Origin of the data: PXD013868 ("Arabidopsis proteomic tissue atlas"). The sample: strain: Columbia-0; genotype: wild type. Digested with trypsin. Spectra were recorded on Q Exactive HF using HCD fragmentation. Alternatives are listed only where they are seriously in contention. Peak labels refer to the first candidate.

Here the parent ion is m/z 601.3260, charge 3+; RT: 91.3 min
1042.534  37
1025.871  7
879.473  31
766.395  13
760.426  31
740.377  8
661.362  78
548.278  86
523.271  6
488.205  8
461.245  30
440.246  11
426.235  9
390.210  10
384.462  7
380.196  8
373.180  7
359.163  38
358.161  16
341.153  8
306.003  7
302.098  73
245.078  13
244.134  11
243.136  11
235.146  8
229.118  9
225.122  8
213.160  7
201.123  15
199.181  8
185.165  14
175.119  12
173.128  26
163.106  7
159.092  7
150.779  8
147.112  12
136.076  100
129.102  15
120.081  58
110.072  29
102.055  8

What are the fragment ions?
136.076 -> immonium Y; 548.278 -> y5; 661.362 -> y6; 1042.534 -> b8; 760.426 -> y7; 879.473 -> b7; 461.245 -> y4; 110.072 -> immonium H; 173.128 -> int LS-CO; 201.123 -> int LS; 185.165 -> int VL-CO; 766.395 -> b6; 175.119 -> y1; 440.246 -> b7++; 243.136 -> int EL; 390.210 -> y3; 102.055 -> immonium E; 225.122 -> int EL-H2O; 199.181 -> a2; 373.180 -> y3-NH3; 213.160 -> int VL

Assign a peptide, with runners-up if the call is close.
LIHELC[+57.0215]LYVLSASQR - confident, 99%